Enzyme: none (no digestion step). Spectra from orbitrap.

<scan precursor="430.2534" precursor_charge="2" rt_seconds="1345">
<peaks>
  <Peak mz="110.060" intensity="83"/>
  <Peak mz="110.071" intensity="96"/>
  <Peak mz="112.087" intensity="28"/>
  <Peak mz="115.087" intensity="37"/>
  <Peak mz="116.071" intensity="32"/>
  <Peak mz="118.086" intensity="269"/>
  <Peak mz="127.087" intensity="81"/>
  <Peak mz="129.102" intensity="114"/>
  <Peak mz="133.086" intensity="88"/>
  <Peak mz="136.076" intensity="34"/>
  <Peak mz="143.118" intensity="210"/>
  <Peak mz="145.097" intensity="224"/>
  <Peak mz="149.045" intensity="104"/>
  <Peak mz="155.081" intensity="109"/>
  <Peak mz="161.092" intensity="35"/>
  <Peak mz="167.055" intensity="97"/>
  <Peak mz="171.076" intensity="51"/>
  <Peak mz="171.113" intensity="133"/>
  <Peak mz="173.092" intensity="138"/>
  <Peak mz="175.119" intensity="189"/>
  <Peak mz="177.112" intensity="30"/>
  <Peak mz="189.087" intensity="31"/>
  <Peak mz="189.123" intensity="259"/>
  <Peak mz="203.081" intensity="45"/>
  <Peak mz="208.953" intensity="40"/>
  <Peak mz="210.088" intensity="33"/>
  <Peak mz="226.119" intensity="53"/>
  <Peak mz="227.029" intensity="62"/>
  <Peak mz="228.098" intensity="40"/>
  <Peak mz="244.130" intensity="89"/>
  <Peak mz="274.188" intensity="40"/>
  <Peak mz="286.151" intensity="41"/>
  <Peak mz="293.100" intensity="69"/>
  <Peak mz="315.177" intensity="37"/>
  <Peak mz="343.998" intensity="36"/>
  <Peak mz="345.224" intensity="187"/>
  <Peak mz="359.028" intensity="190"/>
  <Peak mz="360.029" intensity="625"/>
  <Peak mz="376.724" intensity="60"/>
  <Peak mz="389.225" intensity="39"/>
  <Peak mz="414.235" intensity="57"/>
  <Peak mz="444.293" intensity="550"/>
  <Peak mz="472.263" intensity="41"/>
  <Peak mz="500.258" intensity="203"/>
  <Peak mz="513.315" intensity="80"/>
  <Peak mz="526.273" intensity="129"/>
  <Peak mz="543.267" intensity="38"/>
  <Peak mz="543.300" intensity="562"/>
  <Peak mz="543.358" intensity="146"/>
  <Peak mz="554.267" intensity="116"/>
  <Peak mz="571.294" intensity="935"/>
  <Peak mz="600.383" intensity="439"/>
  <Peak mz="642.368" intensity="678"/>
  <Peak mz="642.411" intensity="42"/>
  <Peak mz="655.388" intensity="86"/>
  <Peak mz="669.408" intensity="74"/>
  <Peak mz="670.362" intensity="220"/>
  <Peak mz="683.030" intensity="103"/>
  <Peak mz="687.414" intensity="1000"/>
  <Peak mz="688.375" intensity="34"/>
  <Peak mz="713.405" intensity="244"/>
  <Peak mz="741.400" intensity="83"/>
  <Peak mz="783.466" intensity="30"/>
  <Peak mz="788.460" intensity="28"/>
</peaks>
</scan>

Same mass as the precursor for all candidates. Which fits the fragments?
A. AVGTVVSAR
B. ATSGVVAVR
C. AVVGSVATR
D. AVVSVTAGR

B - ATSGVVAVR.

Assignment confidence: 99%
Peaks accounted for:
687.414: y7
444.293: y4
600.383: y6
145.097: a2
175.119: y1
345.224: y3
543.358: y5
173.092: b2
155.081: b2-18
244.130: int. SGV
669.408: y7-18
226.119: int. SGV-18
274.188: y2
112.087: Imm-R-17
788.460: y8